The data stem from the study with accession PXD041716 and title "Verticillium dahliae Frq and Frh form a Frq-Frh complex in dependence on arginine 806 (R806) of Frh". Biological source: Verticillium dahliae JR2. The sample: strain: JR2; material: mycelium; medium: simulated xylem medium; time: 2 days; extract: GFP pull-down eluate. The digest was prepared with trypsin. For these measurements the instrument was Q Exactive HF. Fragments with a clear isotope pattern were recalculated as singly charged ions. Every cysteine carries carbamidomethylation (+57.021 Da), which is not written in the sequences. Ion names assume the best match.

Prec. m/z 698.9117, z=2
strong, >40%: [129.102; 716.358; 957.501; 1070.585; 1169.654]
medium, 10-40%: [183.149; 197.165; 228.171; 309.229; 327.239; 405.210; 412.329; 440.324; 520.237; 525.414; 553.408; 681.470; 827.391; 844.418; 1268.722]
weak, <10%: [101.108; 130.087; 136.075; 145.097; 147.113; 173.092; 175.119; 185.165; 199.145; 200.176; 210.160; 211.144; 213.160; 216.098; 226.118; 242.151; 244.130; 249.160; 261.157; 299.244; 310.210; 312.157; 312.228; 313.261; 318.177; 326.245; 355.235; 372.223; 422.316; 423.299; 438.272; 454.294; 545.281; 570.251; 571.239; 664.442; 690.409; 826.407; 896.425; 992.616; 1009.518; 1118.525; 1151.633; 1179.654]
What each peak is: y1+ +K = 147.113, y2+ +N = 261.157, y3+ +G = 318.177, y4+ +S = 405.210, y5+ +D = 520.237, y7+ +PV = 716.358, y8+ +Q = 844.418, y9+ +I = 957.501, y10+ +I = 1070.585, y11+ +V = 1169.654, y12+ +V = 1268.722, b2+ +KV = 228.171, b3+ +V = 327.239, b4+ +I = 440.324, b5+ +I = 553.408, b6+ +Q = 681.470, b9+ +PVD = 992.616, y1-H2O+ = 129.102, y1-NH3+ = 130.087, y2-NH3+ = 244.130, y8-H2O+ = 826.407, y8-NH3+ = 827.391, y11-H2O+ = 1151.633, b2-H2O+ = 210.160, b2-NH3+ = 211.144, b3-H2O+ = 309.229, b3-NH3+ = 310.210, b4-H2O+ = 422.316, b4-NH3+ = 423.299, b6-NH3+ = 664.442, a1+ = 101.108, a2+ = 200.176, a3+ = 299.244, a4+ = 412.329, a5+ = 525.414, int. VI-CO = 185.165, int. VV = 199.145, int. VI = 213.160, int. QP = 226.118, int. IQ = 242.151, int. PVD = 312.157, int. VVI = 312.228, int. VII = 326.245, int. IIQ = 355.235, int. IQPV = 438.272, int. PVDSGN = 570.251
Rank 1: KVVIIQPVDSGNK
Est. probability: 0.99
Could also be: none
Mods: none
Precursor error: +0.2 ppm
Cleavages seen: 11 of 12
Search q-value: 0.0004
Protein: 60S ribosomal protein L27 (BJF96_g5048, A0A2J8EWI2)
Organism: Verticillium dahliae
Order taken from the database: P7-V8